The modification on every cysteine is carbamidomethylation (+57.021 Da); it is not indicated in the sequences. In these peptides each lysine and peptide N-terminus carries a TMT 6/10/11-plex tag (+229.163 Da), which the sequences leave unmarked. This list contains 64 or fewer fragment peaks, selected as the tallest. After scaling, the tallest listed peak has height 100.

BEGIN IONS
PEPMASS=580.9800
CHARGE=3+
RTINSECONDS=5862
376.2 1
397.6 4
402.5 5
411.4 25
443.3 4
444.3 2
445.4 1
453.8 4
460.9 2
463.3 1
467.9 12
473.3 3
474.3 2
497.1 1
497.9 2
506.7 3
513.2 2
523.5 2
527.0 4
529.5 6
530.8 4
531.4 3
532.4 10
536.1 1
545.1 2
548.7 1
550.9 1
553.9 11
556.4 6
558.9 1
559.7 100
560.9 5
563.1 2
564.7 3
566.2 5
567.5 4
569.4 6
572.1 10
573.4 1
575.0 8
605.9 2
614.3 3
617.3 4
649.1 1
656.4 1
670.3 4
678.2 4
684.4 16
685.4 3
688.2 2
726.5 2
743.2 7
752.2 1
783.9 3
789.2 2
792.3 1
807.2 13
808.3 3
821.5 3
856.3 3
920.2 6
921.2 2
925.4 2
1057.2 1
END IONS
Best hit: NVIQHLEM(+15.99)ELNR, probability 99%
Calculated mass: 1739.9191 Da
Mass error: -0.6 ppm
Backbone bonds with an ion: 9 of 11
Source protein: Kinesin heavy chain isoform 5C (KIF5C, O60282)
Protein's organism: Homo sapiens
Neutral mass: 1739.918 Da
Residues whose order the peaks leave open: N1-V2, L10-N11
Peaks accounted for: b5²⁺ 411.4, b2 443.3, b2 13C 444.3, b6²⁺ 467.9, y8²⁺ 529.5, y4 531.4, b7²⁺ 532.4, b3 556.4, parent-H2O³⁺ 575.0, b8²⁺ 605.9, b9²⁺ 670.3, y5 678.2, b4 684.4, b4 13C 685.4, b11²⁺ 783.9, y6 807.2, y6 13C 808.3, b5 821.5

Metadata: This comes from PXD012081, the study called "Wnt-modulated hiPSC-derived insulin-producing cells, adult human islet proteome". Species sampled: Homo sapiens. Proteins were proteolysed with trypsin. MS2 spectra: CID, acquired on Orbitrap Fusion. Fragment masses are of low resolution, good to about 0.5 m/z.